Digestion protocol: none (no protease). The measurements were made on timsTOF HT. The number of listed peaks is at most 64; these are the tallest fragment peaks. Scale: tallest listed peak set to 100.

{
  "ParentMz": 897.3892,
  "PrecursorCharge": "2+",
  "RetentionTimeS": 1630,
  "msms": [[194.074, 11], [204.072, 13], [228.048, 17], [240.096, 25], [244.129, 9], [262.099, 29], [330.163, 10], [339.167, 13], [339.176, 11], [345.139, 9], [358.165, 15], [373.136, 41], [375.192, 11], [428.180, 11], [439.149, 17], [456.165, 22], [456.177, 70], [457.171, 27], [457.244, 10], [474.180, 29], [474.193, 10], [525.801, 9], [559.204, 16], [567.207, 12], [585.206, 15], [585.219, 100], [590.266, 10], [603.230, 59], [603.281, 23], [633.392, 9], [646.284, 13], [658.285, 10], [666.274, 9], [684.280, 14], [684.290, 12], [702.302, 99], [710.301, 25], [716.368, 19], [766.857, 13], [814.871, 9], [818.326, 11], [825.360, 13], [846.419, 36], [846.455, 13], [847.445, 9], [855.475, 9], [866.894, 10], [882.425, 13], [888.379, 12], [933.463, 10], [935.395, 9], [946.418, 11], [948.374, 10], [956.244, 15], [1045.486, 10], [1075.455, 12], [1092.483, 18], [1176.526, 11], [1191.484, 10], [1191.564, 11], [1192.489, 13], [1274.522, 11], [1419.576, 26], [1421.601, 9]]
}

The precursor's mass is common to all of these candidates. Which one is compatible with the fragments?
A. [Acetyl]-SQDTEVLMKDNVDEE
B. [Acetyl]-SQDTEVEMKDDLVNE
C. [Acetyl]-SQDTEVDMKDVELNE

[Acetyl]-SQDTEVDMKDVELNE, choice C. The b and y ion matches total 7 for A, 8 for B and 14 for C.

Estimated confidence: 0.99
Peak annotations: 240.096 is b2-H2O; 244.129 is int(KD); 262.099 is y2; 345.139 is a3; 358.165 is y3-NH3; 373.136 is b3; 375.192 is y3; 456.177 is b4-H2O; 474.180 is b4; 585.219 is b5-H2O; 603.230 is b5; 684.280 is b6-H2O; 702.302 is b6; 710.301 is b12^2; 766.857 is b13^2; 814.871 is b14-H2O^2; 846.419 is y7; 888.379 is precursor-H2O^2; 948.374 is b8; 1075.455 is y9-NH3; 1092.483 is y9; 1191.484 is b10; 1191.564 is y10; 1192.489 is b10 13C; 1419.576 is b12